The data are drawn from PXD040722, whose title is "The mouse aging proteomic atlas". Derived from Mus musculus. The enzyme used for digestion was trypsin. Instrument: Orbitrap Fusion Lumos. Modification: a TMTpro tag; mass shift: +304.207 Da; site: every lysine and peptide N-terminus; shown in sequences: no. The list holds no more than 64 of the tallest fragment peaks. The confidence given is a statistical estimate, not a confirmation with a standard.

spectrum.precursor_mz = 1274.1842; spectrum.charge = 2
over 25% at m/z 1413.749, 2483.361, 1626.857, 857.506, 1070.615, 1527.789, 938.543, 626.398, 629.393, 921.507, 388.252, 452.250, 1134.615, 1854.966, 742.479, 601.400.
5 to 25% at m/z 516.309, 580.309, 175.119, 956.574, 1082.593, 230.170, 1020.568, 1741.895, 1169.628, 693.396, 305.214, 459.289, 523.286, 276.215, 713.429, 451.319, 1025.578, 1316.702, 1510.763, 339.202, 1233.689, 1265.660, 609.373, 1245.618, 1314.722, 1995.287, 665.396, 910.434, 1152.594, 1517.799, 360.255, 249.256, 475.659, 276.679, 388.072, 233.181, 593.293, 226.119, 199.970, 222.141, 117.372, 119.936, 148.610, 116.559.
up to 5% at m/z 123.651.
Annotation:
  175.119 y1
  626.398 y5
  713.429 y6
  938.543 y8
  1025.578 y9
  1082.593 y10
  1169.628 y11
  1316.702 y12
  1413.749 y13
  1527.789 y14
  1626.857 y15
  1741.895 y16
  1854.966 y17
  452.250 b1
  523.286 b2
  580.309 b3
  693.396 b4
  921.507 b6
  1020.568 b7
  1134.615 b8
  609.373 y5-NH3
  1152.594 y11-NH3
  1510.763 y14-NH3
  459.289 b2-CH4SO
  516.309 b3-CH4SO
  629.393 b4-CH4SO
  742.479 b5-CH4SO
  857.506 b6-CH4SO
  956.574 b7-CH4SO
  1070.615 b8-CH4SO
  665.396 a4
  1265.660 prec-NH3 2+
  226.119 internal PQ
  339.202 internal PQL
  305.214 tag ion
Match: M[Oxidation]AGILDVNPFSGSPQSPQLIR
Confidence: confident
Mods: oxidation on M1 | Intensity explained: 73% | Bond coverage: 16 of 20 | Protein: Nucleoporin NDC1 (Ndc1, Q8VCB1) | Species: Mus musculus | Precursor neutral mass: 2546.354 Da